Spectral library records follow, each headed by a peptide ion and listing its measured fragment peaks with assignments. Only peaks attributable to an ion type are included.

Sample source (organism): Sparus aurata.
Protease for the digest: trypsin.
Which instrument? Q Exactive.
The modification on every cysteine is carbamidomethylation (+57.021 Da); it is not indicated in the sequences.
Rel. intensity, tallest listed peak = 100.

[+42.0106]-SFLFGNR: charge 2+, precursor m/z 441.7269
86.097	46	Imm-L/I
87.055	2	Imm-N
102.055	3	a1
112.087	2	Imm-R-17
120.080	100	Imm-F
130.049	1	b1
158.091	2	y1-17
172.070	1	int GN
175.118	9	y1
205.097	1	int FG
233.163	13	int FL-28
259.106	29	b2-18
261.158	3	int FL
272.133	3	y2-17
277.116	10	b2
289.160	1	y2
329.155	4	y3-17
346.181	23	y3
362.206	1	a3
390.200	2	b3
476.223	6	y4-17
493.249	57	y4
606.332	16	y5
753.396	1	y6
Probability correct: 99%

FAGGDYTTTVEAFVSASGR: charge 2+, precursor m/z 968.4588
136.075	51	Imm-Y
175.117	20	y1
191.116	42	a2
201.122	23	int TV
219.112	40	b2
301.112	17	int AGGD
430.169	20	b5-18
448.180	35	b5
477.238	63	y5
576.307	24	y6
723.375	44	y7
794.410	57	y8
923.450	100	y9
1022.522	58	y10
1123.565	85	y11
1224.616	93	y12
1325.663	98	y13
1488.724	29	y14
1717.781	15	y17
1718.786	25	y17 iso1
Probability correct: 99%

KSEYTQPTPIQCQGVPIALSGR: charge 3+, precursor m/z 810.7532
175.118	4	y1
183.148	16	int PI-28
199.106	4	b2-17
211.143	8	int PI
282.179	5	int PIA
289.094	8	int QC
319.170	9	y3
339.199	11	int PIQ
357.215	8	y7^2+
432.254	5	y4
503.290	16	y5
616.372	4	y6
696.400	4	y7-17
713.424	100	y7
719.332	5	b6-18
737.337	16	b6
748.399	4	y14^2+
812.496	5	y8
869.513	27	y9
917.428	6	b8-18
935.438	16	b8
997.571	9	y10
1145.579	9	b10
1157.602	18	y11
1273.631	6	b11
1285.657	8	y12
Probability correct: 99%